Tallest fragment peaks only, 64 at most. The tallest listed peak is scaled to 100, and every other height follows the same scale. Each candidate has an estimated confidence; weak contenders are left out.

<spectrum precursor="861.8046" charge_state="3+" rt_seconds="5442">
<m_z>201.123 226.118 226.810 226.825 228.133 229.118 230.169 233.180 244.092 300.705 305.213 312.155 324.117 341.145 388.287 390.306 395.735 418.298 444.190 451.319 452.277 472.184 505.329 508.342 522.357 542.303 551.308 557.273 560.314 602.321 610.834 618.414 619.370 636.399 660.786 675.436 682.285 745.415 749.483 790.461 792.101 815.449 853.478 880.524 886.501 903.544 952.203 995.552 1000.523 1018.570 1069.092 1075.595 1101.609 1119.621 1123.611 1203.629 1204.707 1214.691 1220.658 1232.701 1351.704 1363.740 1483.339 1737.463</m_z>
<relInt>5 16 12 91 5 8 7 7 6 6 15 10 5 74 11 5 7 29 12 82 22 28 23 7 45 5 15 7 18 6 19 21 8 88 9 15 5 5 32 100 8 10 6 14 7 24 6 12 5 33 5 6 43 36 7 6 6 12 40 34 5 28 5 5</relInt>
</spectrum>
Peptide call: [TMTpro]-LSLGDLDTLMPQDMINAK[TMTpro]
Assignment confidence: 0.99
Competing matches: -
Calculated monoisotopic mass: 2582.3945 Da
Precursor error: -1.0 ppm
Matched intensity: 74%
Backbone bonds with an ion: 17 of 17
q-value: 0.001
Precursor neutral mass: 2582.392 Da
Order taken from the database: none
Identified fragments: y1 451.319 | y2 522.357 | y3 636.399 | y4 749.483 | y5 880.524 | y6 995.552 | y7 1123.611 | y8 1220.658 | y8^2+ 610.834 | y9 1351.704 | b1 418.298 | b2 505.329 | b3 618.414 | b4 675.436 | b5 790.461 | b6 903.544 | b7 1018.570 | b8 1119.621 | b9 1232.701 | b10 1363.740 | y3-NH3 619.370 | y8-NH3 1203.629 | y8-NH3^2+ 602.321 | b8-H2O 1101.609 | b9-H2O 1214.691 | a1 390.306 | a9 1204.707 | internal SL 201.123 | internal PQ 226.118 | internal IN 228.133 | internal DL 229.118 | internal QD 244.092 | internal PQD 341.145 | internal MPQD 472.184 | tag ion 305.213

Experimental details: Digested with trypsin. MS used: Orbitrap Fusion Lumos.